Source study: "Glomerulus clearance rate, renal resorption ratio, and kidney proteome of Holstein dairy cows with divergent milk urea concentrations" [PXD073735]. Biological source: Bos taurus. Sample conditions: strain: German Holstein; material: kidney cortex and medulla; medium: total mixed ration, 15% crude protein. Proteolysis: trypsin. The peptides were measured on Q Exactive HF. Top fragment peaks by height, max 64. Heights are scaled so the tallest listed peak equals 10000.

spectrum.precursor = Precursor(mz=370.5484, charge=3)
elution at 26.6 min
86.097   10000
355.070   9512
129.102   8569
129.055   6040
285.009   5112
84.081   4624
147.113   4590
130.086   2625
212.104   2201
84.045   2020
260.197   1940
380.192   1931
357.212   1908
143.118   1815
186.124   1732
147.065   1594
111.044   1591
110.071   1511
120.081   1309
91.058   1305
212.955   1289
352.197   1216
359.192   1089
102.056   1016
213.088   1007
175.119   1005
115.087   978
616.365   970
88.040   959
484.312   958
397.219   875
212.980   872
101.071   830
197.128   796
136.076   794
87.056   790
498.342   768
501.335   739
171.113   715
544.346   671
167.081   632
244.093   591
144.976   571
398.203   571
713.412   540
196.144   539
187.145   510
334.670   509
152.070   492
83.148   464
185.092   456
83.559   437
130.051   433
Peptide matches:
1. GKPNPDQLLK (prob. 99%)
Modifications: none
Molecular formula: C49H84N14O15
Theoretical neutral mass: 1108.6241 Da
Precursor mass error: -0.6 ppm
Intensity explained: 49%
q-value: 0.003
Protein: 3-hydroxyanthranilate 3,4-dioxygenase (HAAO, Q0VCA8)
Species: Bos taurus
Measured neutral mass: 1108.623 Da
Specificity: one end was not made by the enzyme
Residues whose order the peaks leave open: G1-K2, P3-N4
Fragment assignments: 147.113 -> y1 | 260.197 -> y2 | 187.145 -> y3²⁺ | 501.335 -> y4 | 616.365 -> y5 | 713.412 -> y6 | 357.212 -> y6²⁺ | 186.124 -> b2 | 397.219 -> b4 | 129.102 -> y1-H2O | 130.086 -> y1-NH3 | 484.312 -> y4-NH3 | 380.192 -> b4-NH3 | 84.045 -> imm Q-NH3 | 84.081 -> imm K-NH3 | 86.097 -> imm L/I | 87.056 -> imm N | 88.040 -> imm D | 101.071 -> imm Q